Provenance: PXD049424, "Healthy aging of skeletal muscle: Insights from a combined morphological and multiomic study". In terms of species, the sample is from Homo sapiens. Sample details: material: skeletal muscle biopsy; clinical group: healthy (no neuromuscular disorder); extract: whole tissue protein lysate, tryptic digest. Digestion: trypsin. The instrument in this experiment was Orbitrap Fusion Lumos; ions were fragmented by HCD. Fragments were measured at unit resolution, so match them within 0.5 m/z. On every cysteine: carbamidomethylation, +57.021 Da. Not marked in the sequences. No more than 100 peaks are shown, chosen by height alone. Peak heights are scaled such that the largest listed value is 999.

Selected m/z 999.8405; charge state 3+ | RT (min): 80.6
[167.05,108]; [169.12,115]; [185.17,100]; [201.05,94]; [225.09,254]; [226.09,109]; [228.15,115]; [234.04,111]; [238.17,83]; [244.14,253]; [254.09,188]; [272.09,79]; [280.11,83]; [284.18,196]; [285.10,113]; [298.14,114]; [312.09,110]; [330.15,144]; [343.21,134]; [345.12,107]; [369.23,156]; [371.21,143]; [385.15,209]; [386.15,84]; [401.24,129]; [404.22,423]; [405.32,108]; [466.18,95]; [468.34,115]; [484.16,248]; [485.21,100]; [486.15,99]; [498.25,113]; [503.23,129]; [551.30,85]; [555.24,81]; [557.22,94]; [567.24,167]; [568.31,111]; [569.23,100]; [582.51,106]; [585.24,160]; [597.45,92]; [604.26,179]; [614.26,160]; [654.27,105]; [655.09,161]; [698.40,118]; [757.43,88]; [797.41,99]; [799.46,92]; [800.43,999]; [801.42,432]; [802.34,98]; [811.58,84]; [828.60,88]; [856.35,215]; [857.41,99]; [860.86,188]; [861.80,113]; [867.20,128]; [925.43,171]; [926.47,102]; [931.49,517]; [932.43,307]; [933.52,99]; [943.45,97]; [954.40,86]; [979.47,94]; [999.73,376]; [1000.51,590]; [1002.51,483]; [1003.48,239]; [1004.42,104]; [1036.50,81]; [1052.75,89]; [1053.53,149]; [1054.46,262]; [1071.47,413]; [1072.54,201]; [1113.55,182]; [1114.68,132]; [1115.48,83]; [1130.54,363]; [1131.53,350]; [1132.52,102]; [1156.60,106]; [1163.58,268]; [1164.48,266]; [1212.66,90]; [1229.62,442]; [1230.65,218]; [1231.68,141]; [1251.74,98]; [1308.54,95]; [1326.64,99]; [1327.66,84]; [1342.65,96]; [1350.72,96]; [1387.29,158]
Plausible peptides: {"VTAVNEGGQSQPSALDTLVQAMPVTVCPK": "almost certain"}
Precursor error: +1.7 ppm
Matched intensity: 47%
Cleavages seen: 18 of 28
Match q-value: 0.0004
Protein: Immunoglobulin-like and fibronectin type III domain-containing protein 1 (IGFN1, Q86VF2)
Residues: 919-947
Protein's organism: Homo sapiens
Measured neutral mass: 2996.500 Da
Order not shown by the fragments: V1-T2, N5-E6, G7-Q9, P12-A14, L15-T17, P23-V24, P28-K29
Matched peaks: b2+ at 201.05, y2+ at 244.14, b3-H2O+ at 254.09, b3+ at 272.09, b4+ at 371.21, y3+ at 404.22, y3+ M+1 at 405.32, y4+ at 503.23, y5+ at 604.26, b6+ at 614.26, b7-NH3+ at 654.27, y7+ at 800.43, y7+ M+1 at 801.42, b17++ at 828.60, b9+ at 856.35, b9+ M+1 at 857.41, b10-H2O+ or b19-H2O++ at 925.43, y8+ at 931.49, y8+ M+1 at 932.43, b10+ at 943.45, y9+ at 1002.51, y9+ M+1 at 1003.48, b11-NH3+ at 1054.46, b11+ at 1071.47, b11+ M+1 at 1072.54, y10-NH3+ at 1113.55, y10-NH3+ M+1 at 1114.68, y10+ at 1130.54, y11+ at 1229.62, y11+ M+1 at 1230.65, b14+ at 1326.64, b14+ M+1 at 1327.66, y12+ at 1342.65